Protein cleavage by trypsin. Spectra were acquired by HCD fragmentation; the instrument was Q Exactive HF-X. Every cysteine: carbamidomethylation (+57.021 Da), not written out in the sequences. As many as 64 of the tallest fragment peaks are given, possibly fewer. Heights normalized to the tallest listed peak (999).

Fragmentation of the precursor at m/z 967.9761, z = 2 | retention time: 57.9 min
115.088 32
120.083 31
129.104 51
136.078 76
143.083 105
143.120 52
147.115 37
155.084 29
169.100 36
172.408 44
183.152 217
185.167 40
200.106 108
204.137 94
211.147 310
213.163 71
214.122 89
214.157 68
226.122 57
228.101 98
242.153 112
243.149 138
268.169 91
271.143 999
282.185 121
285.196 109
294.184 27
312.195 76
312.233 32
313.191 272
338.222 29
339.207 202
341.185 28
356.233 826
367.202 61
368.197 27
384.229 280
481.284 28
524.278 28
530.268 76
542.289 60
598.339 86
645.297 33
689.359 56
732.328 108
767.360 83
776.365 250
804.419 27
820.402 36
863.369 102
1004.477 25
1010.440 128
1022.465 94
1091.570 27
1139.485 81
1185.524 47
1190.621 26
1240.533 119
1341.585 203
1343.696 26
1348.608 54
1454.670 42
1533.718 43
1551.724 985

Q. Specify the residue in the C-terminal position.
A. Lysine, i.e. K.

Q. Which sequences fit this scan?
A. AAAGIPLTTEFMSDYYGK [firm, 99%]

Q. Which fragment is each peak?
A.
271.143  b4
1551.724  y13
356.233  a5
211.147  internal IP
384.229  b5
313.191  internal AAGI
776.365  y13++
183.152  internal IP-CO
1341.585  y11
339.207  internal AGIP
243.149  a4
1010.440  y8
1240.533  y10
242.153  internal AGI
732.328  y6
200.106  internal AAG
143.083  b2
863.369  y7
204.137  y2
268.169  internal GIP
214.122  b3
767.360  y13-H2O++
1139.485  y9
136.078  imm Y
312.195  internal PLT
530.268  y4
367.202  y3
542.289  internal PLTTE
689.359  internal PLTTEF
129.104  y1-H2O
1533.718  y13-H2O
1454.670  y12
147.115  y1
645.297  y5
115.088  a2
120.083  imm F
481.284  b6
294.184  internal PLT-H2O

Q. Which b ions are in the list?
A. b2, b3, b4, b5 and b6.